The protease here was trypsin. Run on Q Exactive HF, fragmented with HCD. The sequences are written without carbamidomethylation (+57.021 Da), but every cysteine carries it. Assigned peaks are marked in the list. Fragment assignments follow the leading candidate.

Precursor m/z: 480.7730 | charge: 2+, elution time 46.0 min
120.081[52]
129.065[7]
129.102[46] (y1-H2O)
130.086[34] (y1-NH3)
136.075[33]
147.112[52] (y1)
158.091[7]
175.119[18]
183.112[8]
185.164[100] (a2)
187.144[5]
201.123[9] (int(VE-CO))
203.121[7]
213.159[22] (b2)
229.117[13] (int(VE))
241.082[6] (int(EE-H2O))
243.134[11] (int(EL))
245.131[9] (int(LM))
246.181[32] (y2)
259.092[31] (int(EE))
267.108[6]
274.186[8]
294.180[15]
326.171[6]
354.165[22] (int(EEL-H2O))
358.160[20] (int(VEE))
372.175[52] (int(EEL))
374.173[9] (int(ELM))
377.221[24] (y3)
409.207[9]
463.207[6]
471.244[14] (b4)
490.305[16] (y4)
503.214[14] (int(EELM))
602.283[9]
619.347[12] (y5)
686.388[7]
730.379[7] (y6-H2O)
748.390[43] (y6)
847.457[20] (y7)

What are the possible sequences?
IVEELMVK
Certainty: 0.99

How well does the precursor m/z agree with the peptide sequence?
Taking 480.7754 as the calculated m/z, the error equals -4.9 ppm.

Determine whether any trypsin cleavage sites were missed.
Zero.